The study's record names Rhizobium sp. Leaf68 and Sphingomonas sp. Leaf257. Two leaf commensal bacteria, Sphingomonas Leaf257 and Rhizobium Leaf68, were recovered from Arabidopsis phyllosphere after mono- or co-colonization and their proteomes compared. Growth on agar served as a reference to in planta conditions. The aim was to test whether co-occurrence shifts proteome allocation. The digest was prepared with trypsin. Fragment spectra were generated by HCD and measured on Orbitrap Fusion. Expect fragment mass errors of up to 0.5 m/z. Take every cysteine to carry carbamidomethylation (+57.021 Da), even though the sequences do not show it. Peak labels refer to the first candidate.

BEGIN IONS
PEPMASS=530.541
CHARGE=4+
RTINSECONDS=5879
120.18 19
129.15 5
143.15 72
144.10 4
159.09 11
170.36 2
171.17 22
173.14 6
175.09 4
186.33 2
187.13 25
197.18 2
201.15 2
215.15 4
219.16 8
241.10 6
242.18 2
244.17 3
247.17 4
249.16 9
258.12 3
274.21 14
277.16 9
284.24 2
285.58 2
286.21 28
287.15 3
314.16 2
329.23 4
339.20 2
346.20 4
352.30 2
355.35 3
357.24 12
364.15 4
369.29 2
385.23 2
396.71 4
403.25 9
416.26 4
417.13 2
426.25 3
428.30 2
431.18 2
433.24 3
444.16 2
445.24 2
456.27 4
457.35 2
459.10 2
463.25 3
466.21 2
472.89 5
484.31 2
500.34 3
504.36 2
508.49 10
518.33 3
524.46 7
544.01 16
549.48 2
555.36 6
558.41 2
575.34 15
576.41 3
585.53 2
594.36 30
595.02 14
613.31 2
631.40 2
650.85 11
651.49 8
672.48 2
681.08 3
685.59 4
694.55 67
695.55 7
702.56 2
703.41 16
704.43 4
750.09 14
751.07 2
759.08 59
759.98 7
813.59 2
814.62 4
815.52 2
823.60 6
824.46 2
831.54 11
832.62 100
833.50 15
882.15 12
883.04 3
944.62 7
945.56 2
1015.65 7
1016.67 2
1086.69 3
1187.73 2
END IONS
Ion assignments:
- 175.09: y1 +R
- 274.21: y2 +V
- 403.25: y3 +E
- 518.33: y4 +D
- 575.34: y5 +G
- 703.41: y6 +K
- 831.54: y7 +K
- 416.26: y7++
- 944.62: y8 +L
- 1086.69: y10 +AA
- 1187.73: y11 +T
- 594.36: y11++
- 694.55: y13++ +SI
- 759.08: y14++ +E
- 832.62: y15++ +F
- 882.15: y16++ +V
- 171.17: b2 +AV
- 286.21: b3 +D
- 357.24: b4 +A
- 456.27: b5 +V
- 385.23: y3-H2O
- 500.34: y4-H2O
- 750.09: y14-H2O++
- 339.20: b4-H2O
- 143.15: a2
- 258.12: a3
- 329.23: a4
- 508.49: y9++ or b10-H2O++
- 544.01: y10++ or b11-H2O++
- 120.18: Imm-F
- 576.41: y5 isotope
- 945.56: y8 isotope
Candidate sequences:
  AVDAVFESITAALKKGDEVR [confident, 99%]
Modifications: none; Formula: C93H155N25O31; Theoretical neutral mass: 2118.1321 Da; Explained intensity: 66%; Measured neutral mass: 2118.135 Da